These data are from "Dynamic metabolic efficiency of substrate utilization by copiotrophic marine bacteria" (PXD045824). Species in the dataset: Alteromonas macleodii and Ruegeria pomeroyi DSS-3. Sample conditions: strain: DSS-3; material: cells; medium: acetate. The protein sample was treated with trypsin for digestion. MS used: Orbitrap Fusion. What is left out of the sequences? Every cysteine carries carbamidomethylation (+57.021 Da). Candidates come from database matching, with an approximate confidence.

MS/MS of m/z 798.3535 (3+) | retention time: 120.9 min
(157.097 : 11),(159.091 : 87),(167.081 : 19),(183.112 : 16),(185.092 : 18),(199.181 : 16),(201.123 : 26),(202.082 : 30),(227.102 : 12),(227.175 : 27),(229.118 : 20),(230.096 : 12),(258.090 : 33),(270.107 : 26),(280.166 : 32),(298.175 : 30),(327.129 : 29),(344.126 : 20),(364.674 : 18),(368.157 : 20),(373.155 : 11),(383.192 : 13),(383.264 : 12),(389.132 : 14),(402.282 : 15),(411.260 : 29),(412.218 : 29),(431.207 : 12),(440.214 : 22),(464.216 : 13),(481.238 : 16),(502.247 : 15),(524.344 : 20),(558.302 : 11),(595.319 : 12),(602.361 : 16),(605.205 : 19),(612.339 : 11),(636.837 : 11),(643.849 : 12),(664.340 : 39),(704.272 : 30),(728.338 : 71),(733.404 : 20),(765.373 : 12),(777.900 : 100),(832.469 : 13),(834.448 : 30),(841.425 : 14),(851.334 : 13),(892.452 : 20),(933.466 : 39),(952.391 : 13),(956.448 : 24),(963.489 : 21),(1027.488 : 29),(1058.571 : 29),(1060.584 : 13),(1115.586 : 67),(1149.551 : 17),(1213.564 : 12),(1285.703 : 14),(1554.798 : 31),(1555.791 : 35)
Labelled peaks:
imm(W) 159.091
y6+ 728.338
y6-CH4SO+ 664.340
b6+ 704.272
a3+ 298.175
y9+ 1027.488
a2+ 201.123
y8+ 956.448
y9-CH4SO+ 963.489
y8-CH4SO+ 892.452
b2+ 229.118
internal PCMSE 605.205
y6++ 364.674
y4+ 502.247
internal PCM 389.132
y7+ 841.425
y3+ 431.207
y10+ 1213.564
Call: LDPCMSEVFTWADLPEAHM(+15.99)K - 90%
PTMs: oxidation on M19 | Calculated mass: 2392.0538 Da | Intensity explained: 33% | From protein: Crotonyl-CoA reductase (ccrA, Q5LXF6) | Organism: Ruegeria pomeroyi | Order taken from the database: L1-D2, P3-S6, E7-T10, P15-E16, H18-K20
Looks chimeric with: SNPSLLILPGDGIGPEVMAEVRK (3+), giving b2+ 202.082, y3+ 402.282, y5+ 602.361, b6+ 612.339, y6+ 733.404, y7+ 832.469, y9+ 1058.571, y10+ 1115.586, y15+ 1554.798